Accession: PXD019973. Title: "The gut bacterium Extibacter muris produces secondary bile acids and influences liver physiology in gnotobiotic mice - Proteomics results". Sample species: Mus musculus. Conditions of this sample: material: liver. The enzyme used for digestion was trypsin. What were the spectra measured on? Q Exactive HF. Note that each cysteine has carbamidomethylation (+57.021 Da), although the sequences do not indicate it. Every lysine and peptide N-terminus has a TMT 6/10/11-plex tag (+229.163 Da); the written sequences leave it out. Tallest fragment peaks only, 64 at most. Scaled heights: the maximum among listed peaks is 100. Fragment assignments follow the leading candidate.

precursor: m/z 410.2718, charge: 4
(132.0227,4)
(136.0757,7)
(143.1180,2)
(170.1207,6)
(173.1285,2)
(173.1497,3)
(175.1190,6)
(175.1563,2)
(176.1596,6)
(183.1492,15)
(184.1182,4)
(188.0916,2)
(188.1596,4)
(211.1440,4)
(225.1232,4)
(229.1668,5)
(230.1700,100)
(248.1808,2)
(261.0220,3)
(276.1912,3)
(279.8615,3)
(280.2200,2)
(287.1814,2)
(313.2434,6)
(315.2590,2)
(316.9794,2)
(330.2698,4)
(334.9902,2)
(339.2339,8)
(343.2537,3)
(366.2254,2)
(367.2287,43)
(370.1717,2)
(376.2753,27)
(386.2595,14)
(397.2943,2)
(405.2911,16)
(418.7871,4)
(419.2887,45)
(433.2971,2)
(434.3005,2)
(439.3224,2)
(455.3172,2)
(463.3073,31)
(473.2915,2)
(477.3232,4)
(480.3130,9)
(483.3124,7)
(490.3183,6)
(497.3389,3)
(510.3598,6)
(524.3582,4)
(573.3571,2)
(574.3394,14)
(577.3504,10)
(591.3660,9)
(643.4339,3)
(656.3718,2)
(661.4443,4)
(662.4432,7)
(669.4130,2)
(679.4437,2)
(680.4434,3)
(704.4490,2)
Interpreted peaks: b1²⁺ = 184.1182, whole tag = 230.1700, b3³⁺ = 279.8615, y3-H2O²⁺ = 287.1814, a1 = 339.2339, b1 = 367.2287, y1 = 376.2753, b3²⁺ = 419.2887, y2 = 463.3073, b2 = 480.3130, b5²⁺ = 524.3582, y3-H2O = 573.3571, y3-NH3 = 574.3394, y3 = 591.3660, y4 = 704.4490
Possible sequences:
1. HLKPLQSK - 99%
PTMs: only the fixed ones
Elemental formula: C67[13C]12H135N16[15N]3O17
Monoisotopic mass: 1637.0597 Da
Mass error: -1.0 ppm
Explained intensity: 59%
Backbone bonds with an ion: 7 of 7
Observed mass: 1637.058 Da